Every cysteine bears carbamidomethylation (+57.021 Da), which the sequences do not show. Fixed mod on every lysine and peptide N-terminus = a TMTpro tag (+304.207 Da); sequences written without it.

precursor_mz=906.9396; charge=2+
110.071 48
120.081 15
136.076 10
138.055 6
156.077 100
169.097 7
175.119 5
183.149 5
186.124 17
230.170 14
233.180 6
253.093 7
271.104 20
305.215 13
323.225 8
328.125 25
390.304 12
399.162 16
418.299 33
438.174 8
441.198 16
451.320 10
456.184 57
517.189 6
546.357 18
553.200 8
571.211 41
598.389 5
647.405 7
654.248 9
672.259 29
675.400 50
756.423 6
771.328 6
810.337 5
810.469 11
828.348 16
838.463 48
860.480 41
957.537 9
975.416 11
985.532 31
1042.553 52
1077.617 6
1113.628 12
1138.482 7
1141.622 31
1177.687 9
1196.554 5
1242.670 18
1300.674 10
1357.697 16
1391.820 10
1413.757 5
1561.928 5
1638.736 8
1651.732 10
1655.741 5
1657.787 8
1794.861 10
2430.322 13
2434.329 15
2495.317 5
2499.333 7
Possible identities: {"LQEYFGVTDGAGDH": "firm, 99%"}
Modified residues: only the fixed ones | Explained intensity: 74% | Protein: Inosine triphosphate pyrophosphatase (Itpa, D3ZW55)
What each peak is: y1 156.077, y2 271.104, y3 328.125, y4 399.162, y5 456.184, y6 571.211, y7 672.259, y8 771.328, y9 828.348, y10 975.416, y11 1138.482, b1 418.299, b2 546.357, b3 675.400, b4 838.463, b5 985.532, b6 1042.553, b7 1141.622, b8 1242.670, b9 1357.697, y2-H2O 253.093, y5-H2O 438.174, y6-H2O 553.200, y7-H2O 654.248, y9-H2O 810.337, a1 390.304, a3 647.405, a4 810.469, a5 957.537, a7 1113.628, imm H 110.071, imm F 120.081, imm Y 136.076, whole tag 305.215

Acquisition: Source species: Rattus norvegicus. Experimental condition: material: hippocampus; time: young adult (8 weeks old at start); tmt mix: ethanol gavage and water gavage rats; fraction: 22. The digestion used trypsin. Tandem mass spectra were obtained on Q Exactive HF.